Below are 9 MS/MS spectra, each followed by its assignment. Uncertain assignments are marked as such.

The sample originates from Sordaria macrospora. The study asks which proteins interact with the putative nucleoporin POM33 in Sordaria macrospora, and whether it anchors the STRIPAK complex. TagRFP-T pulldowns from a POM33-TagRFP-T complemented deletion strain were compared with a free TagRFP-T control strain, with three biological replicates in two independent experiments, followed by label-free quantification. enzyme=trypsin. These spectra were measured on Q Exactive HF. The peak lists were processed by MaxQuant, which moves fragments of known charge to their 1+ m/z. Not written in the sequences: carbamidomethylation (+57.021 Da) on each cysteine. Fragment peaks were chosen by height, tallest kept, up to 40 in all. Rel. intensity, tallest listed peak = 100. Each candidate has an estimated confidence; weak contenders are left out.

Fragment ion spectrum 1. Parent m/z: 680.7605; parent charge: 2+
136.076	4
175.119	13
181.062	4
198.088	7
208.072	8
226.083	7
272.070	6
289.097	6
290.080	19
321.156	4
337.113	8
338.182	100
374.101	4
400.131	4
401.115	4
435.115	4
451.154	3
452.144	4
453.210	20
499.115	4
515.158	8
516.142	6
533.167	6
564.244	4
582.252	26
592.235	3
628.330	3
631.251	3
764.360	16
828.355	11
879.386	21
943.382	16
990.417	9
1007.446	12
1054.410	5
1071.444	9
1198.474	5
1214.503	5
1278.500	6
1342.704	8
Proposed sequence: not identified

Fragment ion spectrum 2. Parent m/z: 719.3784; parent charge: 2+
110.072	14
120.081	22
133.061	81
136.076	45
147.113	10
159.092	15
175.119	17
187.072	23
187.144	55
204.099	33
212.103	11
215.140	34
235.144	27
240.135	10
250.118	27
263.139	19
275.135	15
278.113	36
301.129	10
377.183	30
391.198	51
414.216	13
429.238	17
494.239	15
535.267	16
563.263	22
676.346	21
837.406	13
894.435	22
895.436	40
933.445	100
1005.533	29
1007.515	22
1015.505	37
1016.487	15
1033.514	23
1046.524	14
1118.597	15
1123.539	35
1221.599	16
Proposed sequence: not identified

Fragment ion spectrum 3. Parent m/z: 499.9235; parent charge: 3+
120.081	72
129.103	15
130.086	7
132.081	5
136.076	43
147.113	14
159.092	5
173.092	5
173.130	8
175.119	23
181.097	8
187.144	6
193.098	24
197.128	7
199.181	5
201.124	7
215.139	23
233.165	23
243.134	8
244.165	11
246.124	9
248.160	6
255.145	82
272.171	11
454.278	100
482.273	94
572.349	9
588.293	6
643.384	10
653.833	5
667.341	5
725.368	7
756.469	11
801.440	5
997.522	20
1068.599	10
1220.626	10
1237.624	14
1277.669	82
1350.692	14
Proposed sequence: unassigned

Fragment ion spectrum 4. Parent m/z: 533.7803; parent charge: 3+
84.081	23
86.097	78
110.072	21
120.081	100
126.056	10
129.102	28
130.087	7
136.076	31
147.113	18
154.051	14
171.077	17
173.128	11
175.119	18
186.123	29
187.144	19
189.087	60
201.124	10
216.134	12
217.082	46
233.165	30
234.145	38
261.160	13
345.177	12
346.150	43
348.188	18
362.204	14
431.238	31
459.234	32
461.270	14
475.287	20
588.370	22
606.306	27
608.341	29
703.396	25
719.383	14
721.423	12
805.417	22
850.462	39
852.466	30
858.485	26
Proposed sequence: no peptide assigned

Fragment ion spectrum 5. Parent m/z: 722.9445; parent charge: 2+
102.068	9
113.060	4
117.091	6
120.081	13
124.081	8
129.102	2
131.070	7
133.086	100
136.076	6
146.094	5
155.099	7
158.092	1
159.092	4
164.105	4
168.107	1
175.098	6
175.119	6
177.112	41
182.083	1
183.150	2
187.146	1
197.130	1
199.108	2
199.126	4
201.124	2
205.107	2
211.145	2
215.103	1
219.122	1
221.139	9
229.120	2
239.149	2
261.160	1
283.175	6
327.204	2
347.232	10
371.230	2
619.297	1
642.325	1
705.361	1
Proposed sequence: unassigned

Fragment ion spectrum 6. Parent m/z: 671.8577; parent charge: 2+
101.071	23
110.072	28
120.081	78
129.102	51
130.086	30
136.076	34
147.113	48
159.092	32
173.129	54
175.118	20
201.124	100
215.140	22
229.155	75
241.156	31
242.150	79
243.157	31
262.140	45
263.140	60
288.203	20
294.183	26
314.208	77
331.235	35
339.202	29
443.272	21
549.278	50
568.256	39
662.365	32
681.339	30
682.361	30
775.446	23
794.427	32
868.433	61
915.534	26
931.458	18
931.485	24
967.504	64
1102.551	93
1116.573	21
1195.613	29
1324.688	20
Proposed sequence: no peptide assigned

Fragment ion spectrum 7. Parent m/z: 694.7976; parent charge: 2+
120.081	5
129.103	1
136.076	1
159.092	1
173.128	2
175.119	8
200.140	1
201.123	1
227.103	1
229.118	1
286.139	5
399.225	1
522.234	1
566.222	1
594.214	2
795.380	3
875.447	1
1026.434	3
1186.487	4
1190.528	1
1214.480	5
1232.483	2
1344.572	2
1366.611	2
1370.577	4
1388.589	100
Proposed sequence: no peptide assigned

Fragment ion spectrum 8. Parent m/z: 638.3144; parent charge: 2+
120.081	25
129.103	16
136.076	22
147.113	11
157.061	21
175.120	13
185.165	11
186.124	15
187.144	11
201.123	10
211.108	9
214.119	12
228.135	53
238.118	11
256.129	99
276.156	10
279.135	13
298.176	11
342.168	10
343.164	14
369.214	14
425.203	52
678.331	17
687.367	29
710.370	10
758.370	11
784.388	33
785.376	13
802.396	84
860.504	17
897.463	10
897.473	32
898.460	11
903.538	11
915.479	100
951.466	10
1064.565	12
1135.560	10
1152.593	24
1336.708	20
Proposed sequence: no peptide assigned

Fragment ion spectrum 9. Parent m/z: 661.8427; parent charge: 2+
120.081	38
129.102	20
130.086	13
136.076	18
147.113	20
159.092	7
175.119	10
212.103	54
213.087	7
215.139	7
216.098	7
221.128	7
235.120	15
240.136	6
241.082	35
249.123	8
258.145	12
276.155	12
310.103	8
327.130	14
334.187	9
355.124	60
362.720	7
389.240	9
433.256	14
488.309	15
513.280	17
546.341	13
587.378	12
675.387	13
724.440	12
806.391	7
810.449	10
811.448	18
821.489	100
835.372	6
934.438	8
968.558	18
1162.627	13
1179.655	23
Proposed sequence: unassigned